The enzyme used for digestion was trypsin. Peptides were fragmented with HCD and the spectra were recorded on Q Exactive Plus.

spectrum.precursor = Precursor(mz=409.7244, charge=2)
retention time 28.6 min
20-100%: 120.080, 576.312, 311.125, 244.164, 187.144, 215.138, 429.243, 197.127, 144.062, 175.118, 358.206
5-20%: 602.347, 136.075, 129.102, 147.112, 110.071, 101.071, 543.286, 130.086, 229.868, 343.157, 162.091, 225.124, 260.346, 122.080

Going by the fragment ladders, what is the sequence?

At charge 2+, a precursor m/z of 409.7244 gives a neutral mass of 817.434 Da.

From a start of water plus a proton (19.018), the y ions read from the C-terminal end:
y1 147.112: +128.094 = K
y2 244.164: +97.052 = P
y3 358.206: +114.042 = N
y4 429.243: +71.037 = A
y5 576.312: +147.069 = F
What is left from the last y ion to MH+: 242.13 = a gap that fits E + L/I, or K + N (order open)

From these steps alone: [242.13]FANPK.

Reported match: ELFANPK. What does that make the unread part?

242.13 Da is EL, whose residues add up to 242.127.
Whole peptide: calculated 817.433 Da, measured 817.434.

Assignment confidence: high, 99%
Fragment annotation:
120.08: immonium F
129.10: y1-H2O
130.09: y1-NH3
147.11: y1
215.14: a2
225.12: b2-H2O
244.16: y2
358.21: y3
429.24: y4
576.31: y5